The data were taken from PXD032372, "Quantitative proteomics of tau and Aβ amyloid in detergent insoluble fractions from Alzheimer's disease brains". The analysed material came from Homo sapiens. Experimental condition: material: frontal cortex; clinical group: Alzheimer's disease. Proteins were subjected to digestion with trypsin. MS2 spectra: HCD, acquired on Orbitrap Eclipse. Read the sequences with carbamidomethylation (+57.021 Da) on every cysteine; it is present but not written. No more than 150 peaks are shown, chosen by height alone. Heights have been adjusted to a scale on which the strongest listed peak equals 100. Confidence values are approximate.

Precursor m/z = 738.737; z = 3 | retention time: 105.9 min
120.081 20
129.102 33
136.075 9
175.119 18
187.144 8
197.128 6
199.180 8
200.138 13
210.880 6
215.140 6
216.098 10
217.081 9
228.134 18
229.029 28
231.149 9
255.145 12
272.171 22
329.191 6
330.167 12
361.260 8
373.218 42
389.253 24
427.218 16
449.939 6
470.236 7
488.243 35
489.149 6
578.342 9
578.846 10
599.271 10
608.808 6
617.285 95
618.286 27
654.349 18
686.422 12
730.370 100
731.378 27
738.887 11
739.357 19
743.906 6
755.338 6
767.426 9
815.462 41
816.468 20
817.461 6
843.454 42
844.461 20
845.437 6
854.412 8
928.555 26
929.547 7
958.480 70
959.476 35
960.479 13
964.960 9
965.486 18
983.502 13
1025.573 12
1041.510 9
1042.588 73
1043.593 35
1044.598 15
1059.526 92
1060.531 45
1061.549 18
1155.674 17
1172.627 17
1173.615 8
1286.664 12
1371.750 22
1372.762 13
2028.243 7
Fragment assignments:
120.081 → Imm-F
175.119 → y1
187.144 → int. IT-28
197.128 → int. IT-18
200.138 → int. LN-28
215.140 → int. IT
217.081 → int. TD
228.134 → int. LN
255.145 → y2-17
272.171 → y2
330.167 → int. SLE
361.260 → a3
373.218 → y3
389.253 → b3
427.218 → int. PSLE
470.236 → y4-18
488.243 → y4
578.342 → b10^2
578.846 → b10^2 isotope
599.271 → y5-18
617.285 → y5
618.286 → y5 isotope
686.422 → b6
730.370 → y6
731.378 → y6 isotope
815.462 → b7
816.468 → b7 isotope
843.454 → y7
844.461 → y7 isotope
928.555 → b8
958.480 → y8
959.476 → y8 isotope
960.479 → y8 2nd isotope
1025.573 → b9-17
1041.510 → y9-18
1042.588 → b9
1043.593 → b9 isotope
1044.598 → b9 2nd isotope
1059.526 → y9
1060.531 → y9 isotope
1155.674 → b10
1286.664 → y11
1371.750 → b12
1372.762 → b12 isotope
ID: KIFPSLELNITDLLEDTPR
Certainty: 0.99
Lower-ranked matches: none in contention
PTMs: none
Theoretical neutral mass: 2213.1943 Da
Backbone bonds with an ion: 14 of 18
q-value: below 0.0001
Protein match: Ubiquitin carboxyl-terminal hydrolase CYLD (CYLD, Q9NQC7)
Precursor neutral mass: 2213.189 Da
Residues whose order the peaks leave open: K1-F3, P4-L6